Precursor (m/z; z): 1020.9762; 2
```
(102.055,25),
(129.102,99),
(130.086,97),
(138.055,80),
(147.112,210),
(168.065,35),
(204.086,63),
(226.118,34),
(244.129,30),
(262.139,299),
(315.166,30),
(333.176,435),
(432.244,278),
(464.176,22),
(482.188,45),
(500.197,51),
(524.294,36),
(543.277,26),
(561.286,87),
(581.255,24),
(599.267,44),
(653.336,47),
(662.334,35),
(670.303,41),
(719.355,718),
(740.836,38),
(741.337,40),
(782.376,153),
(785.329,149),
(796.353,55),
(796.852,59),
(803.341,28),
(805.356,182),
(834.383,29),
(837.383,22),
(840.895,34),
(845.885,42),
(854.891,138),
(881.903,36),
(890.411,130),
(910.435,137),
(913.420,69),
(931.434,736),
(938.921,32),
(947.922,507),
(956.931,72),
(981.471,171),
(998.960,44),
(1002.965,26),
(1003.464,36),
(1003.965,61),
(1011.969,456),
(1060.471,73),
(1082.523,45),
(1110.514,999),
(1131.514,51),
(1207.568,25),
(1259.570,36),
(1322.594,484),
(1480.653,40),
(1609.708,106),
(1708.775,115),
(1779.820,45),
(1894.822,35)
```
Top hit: (pyro)-QKQREEQAEPDGTEVADK
Reliability: 0.99
Alternative assignments: none close
Elemental formula: C83H133N25O35 | Calculated monoisotopic mass: 2039.9396 Da | Intensity explained: 91%
Peak labels:
```
(102.055,25) (imm E),
(129.102,99) (y1-H2O),
(130.086,97) (y1-NH3),
(138.055,80) (unknown),
(147.112,210) (y1),
(168.065,35) (unknown),
(204.086,63) (unknown),
(226.118,34) (unknown),
(244.129,30) (y2-H2O),
(262.139,299) (y2),
(315.166,30) (y3-H2O),
(333.176,435) (y3),
(432.244,278) (y4),
(464.176,22) (unknown),
(482.188,45) (unknown),
(500.197,51) (int PDGTE),
(524.294,36) (b4),
(543.277,26) (y5-H2O),
(561.286,87) (y5),
(581.255,24) (unknown),
(599.267,44) (int PDGTEV),
(653.336,47) (b5),
(662.334,35) (y6),
(670.303,41) (unknown),
(719.355,718) (y7),
(740.836,38) (b13²⁺),
(741.337,40) (b13²⁺ 13C),
(782.376,153) (b6),
(785.329,149) (unknown),
(796.353,55) (b14-H2O²⁺),
(796.852,59) (b14-H2O²⁺ 13C),
(803.341,28) (unknown),
(805.356,182) (b14²⁺),
(834.383,29) (y8),
(837.383,22) (y15²⁺),
(840.895,34) (unknown),
(845.885,42) (b15-H2O²⁺),
(854.891,138) (b15²⁺),
(881.903,36) (b16-NH3²⁺),
(890.411,130) (b16²⁺),
(910.435,137) (b7),
(913.420,69) (y9-H2O),
(931.434,736) (y9),
(938.921,32) (b17-H2O²⁺),
(947.922,507) (b17²⁺),
(956.931,72) (unknown),
(981.471,171) (b8),
(998.960,44) (unknown),
(1002.965,26) (unknown),
(1003.464,36) (unknown),
(1003.965,61) (unknown),
(1011.969,456) (parent-H2O²⁺),
(1060.471,73) (y10),
(1082.523,45) (a9),
(1110.514,999) (b9),
(1131.514,51) (y11),
(1207.568,25) (b10),
(1259.570,36) (y12),
(1322.594,484) (b11),
(1480.653,40) (b13),
(1609.708,106) (b14),
(1708.775,115) (b15),
(1779.820,45) (b16),
(1894.822,35) (b17)
```

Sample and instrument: The sample was sourced from Homo sapiens. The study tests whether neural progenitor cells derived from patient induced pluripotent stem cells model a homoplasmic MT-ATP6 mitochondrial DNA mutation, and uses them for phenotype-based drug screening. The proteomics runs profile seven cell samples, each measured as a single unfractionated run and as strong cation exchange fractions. Recorded for this sample: method: strong cation exchange fractionation; extract: strong cation exchange peptide fraction; fraction: SCX fraction 3. Protease: trypsin. Ion dissociation was performed by HCD.